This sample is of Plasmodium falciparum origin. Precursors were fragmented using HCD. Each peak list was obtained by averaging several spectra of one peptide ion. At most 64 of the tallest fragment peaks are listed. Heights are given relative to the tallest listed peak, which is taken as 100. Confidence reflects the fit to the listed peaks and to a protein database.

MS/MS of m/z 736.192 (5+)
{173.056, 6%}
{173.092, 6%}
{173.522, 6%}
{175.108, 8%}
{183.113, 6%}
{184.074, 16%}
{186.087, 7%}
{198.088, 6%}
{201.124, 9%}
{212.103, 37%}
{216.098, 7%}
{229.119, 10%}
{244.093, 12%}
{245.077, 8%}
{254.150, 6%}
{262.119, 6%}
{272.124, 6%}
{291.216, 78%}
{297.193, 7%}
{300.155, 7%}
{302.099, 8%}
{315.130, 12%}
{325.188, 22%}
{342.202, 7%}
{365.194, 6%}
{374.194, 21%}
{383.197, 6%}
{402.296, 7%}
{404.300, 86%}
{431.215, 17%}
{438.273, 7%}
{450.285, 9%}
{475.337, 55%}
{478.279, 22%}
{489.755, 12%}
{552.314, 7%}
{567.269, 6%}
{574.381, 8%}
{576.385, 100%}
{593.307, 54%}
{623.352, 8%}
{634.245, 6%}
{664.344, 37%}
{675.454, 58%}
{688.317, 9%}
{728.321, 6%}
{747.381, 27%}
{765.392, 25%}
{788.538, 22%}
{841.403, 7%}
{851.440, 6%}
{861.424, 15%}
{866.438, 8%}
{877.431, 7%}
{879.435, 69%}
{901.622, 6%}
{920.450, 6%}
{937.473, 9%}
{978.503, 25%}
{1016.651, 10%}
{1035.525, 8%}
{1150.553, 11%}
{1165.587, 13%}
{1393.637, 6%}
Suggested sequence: [+144.1021]-YGIDATNVGDEGGFAPNILNANEALDLLVTAIK[+144.1021], 99%
Calculated mass: 3675.9239 Da; Organism: Plasmodium falciparum; Stretches of unproven order: Y1-G2, E11-G13, F14-L25
Labelled peaks:
173.056  int GD
173.092  int AT
183.113  int VT-H2O
186.087  int NA
198.088  int TN-H2O
201.124  int VT
212.103  int PN
216.098  int TN
229.119  int ID
244.093  int NE
245.077  int DE
262.119  int GGF
272.124  int VGD
291.216  y1+
300.155  int IDA
302.099  int GDE
315.130  int ANE
325.188  int PNI
342.202  int LDL
365.194  b2+
404.300  y2+
438.273  int PNIL
450.285  a3+
475.337  y3+
478.279  b3+
552.314  int PNILN
576.385  y4+
593.307  b4+
623.352  int PNILNA
664.344  b5+
675.454  y5+
747.381  b6-H2O+
765.392  b6+
788.538  y6+
851.440  a7+
861.424  b7-H2O+
879.435  b7+
901.622  y7+
978.503  b8+
1016.651  y8+
1035.525  b9+
1150.553  b10+
1393.637  b13+